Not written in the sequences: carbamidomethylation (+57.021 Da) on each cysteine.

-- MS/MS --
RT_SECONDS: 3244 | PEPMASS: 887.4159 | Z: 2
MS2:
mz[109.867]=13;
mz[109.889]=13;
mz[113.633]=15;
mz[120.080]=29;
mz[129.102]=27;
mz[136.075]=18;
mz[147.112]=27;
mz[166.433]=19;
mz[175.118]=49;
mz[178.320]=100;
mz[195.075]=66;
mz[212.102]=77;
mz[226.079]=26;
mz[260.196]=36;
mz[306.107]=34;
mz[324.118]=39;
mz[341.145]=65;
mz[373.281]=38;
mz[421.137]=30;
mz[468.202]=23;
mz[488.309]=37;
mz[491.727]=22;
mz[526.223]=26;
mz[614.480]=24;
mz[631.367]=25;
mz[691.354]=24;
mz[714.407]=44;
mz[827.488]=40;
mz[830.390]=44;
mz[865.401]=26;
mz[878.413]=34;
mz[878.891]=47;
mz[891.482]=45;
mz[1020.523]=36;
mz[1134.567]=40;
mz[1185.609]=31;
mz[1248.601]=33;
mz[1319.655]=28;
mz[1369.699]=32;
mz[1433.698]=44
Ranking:
  NPENVNNEVM[Oxidation]EDLLK (confidence 99%)
PTMs: oxidation on M10 | Formula: C73H120N20O29S | Calculated monoisotopic mass: 1772.8251 Da | Matched intensity: 45% | Bond coverage: 8 of 14 | Protein match: Desulfoferrodoxin (Superoxide reductase-like protein) (HNP90_000942, A0A7J9PFN1) | Location: 227-241 | Taxon: Methanococcus maripaludis | Residues the ladder does not order: V5-E11
Annotated peaks: 147.112 y1 | 260.196 y2 | 373.281 y3 | 488.309 y4 | 1319.655 y11 | 1433.698 y12 | 830.390 y14++ | 212.102 b2 | 341.145 b3 | 129.102 y1-H2O | 1369.699 y12-CH4SO | 195.075 b2-NH3 | 324.118 b3-NH3 | 878.413 precursor-H2O++ | 878.891 precursor-NH3++

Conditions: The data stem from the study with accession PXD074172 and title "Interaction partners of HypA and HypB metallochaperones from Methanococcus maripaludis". Organism(s): Methanococcus maripaludis. Experimental condition: material: Strep-Tactin affinity-purified protein complexes. Proteins were cut into peptides with trypsin. Mass spectrometer used: Orbitrap Fusion Lumos.